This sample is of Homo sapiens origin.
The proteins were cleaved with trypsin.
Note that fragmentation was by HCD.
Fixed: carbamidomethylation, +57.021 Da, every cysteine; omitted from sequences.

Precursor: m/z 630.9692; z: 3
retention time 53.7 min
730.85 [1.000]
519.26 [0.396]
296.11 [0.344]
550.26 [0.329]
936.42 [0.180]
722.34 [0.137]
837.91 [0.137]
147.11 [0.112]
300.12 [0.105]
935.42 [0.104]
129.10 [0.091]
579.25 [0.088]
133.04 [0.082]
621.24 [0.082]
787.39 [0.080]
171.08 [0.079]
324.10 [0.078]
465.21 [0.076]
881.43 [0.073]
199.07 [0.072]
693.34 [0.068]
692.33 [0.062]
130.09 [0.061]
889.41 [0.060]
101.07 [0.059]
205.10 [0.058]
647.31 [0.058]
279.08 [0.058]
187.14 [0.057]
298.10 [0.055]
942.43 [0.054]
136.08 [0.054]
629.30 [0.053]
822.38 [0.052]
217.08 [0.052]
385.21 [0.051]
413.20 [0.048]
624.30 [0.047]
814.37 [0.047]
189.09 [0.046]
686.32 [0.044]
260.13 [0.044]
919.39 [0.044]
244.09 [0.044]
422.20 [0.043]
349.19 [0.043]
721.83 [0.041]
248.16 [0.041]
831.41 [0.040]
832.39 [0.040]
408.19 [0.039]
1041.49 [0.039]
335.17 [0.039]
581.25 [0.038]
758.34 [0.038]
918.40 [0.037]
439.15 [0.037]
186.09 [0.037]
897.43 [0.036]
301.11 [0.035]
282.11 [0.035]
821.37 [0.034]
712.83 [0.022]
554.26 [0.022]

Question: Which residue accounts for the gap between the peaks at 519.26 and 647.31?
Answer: A difference of 128.05 is observed; it matches glutamine (Q), residue mass 128.06.

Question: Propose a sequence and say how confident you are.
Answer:
#1 ESTLPRSGSSGGQQPSGMK	confident

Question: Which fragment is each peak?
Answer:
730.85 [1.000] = y15++
519.26 [0.396] = y5+
296.11 [0.344] = ?
550.26 [0.329] = ?
936.42 [0.180] = ?
722.34 [0.137] = y15-NH3++
837.91 [0.137] = y17++
147.11 [0.112] = y1+
300.12 [0.105] = b3-H2O+
935.42 [0.104] = ?
129.10 [0.091] = y1-H2O+
579.25 [0.088] = ?
133.04 [0.082] = ?
621.24 [0.082] = ?
787.39 [0.080] = y16++
171.08 [0.079] = ?
324.10 [0.078] = ?
465.21 [0.076] = ?
881.43 [0.073] = y18++
199.07 [0.072] = b2-H2O+
693.34 [0.068] = ?
692.33 [0.062] = ?
130.09 [0.061] = y1-NH3+
889.41 [0.060] = y9+
101.07 [0.059] = Q immonium
205.10 [0.058] = ?
647.31 [0.058] = y6+
279.08 [0.058] = ?
187.14 [0.057] = ?
298.10 [0.055] = ?
942.43 [0.054] = ?
136.08 [0.054] = ?
629.30 [0.053] = y6-H2O+
822.38 [0.052] = ?
217.08 [0.052] = b2+
385.21 [0.051] = ?
413.20 [0.048] = b4-H2O+
624.30 [0.047] = ?
814.37 [0.047] = y8-H2O+
189.09 [0.046] = a2+
686.32 [0.044] = ?
260.13 [0.044] = y5++
919.39 [0.044] = ?
244.09 [0.044] = ?
422.20 [0.043] = y4+
349.19 [0.043] = ?
721.83 [0.041] = y15-H2O++
248.16 [0.041] = ?
831.41 [0.040] = ?
832.39 [0.040] = y8+
408.19 [0.039] = y8-NH3++
1041.49 [0.039] = b11-H2O+
335.17 [0.039] = y3+
581.25 [0.038] = ?
758.34 [0.038] = y7-NH3+
918.40 [0.037] = ?
439.15 [0.037] = ?
186.09 [0.037] = int GQ
897.43 [0.036] = b9-H2O+
301.11 [0.035] = ?
282.11 [0.035] = ?
821.37 [0.034] = ?
712.83 [0.022] = ?
554.26 [0.022] = ?

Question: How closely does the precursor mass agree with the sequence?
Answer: The expected m/z is 630.9707, making the error -2.3 ppm.